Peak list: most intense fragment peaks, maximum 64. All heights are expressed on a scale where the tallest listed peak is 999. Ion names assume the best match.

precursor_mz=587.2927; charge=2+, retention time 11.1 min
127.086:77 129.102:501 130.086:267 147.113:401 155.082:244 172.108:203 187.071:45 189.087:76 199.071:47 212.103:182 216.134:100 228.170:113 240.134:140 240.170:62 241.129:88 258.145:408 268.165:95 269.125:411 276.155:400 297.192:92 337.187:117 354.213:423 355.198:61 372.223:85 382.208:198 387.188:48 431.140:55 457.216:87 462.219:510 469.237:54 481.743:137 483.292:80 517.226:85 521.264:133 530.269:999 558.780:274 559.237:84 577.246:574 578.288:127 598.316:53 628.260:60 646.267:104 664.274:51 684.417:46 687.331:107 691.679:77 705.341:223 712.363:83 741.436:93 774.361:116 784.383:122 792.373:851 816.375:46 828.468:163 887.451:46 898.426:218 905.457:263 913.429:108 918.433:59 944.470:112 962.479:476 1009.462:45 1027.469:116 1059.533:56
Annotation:
y1 +K	147.113
y2 +E	276.155
y4 +GE	462.219
y5 +N[+0.9840]	577.246
y6 +K	705.341
y7 +S	792.373
y8 +L	905.457
y9 +G	962.479
y9++	481.743
y10 +P	1059.533
y10++	530.269
y11++ +G	558.780
b3 +GGP	212.103
b4 +G	269.125
b5 +L	382.208
b6 +S	469.237
b8 +KN[+0.9840]	712.363
b10 +GE	898.426
b11 +E	1027.469
y1-H2O	129.102
y1-NH3	130.086
y2-H2O	258.145
y3-H2O	387.188
y5-H2O	559.237
y6-H2O	687.331
y7-H2O	774.361
y8-H2O	887.451
y9-H2O	944.470
y10-H2O++	521.264
b11-H2O	1009.462
a4	241.129
a5	354.213
precursor-H2O++	578.288
int. GP-CO	127.086
int. GP	155.082
int. GE	187.071
int. SK	216.134
int. PGL	268.165
int. PGLS	355.198
int. N[+0.9840]GEE	431.140
int. PGLSK	483.292
int. PGLSKN[+0.9840]	598.316
Match: GGPGLSKN[+0.9840]GEEK
P(correct): 0.99
Calculated mass: 1172.5673 Da; Share of listed intensity explained: 83%; Bonds covered: 10 of 11; From protein: FYN-binding protein 1 (FYB1, O15117); Residues: 271-282; Observed mass: 1172.571 Da

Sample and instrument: Sample from Homo sapiens. Sample conditions: clinical group: histologically normal; time: adult; material: CD4+ T cells; extract: basic reversed-phase peptide fractionation; method: basic reversed-phase fractionation, LTQ Orbitrap Elite; fraction: 03. The digestion used trypsin. Fragmentation by HCD.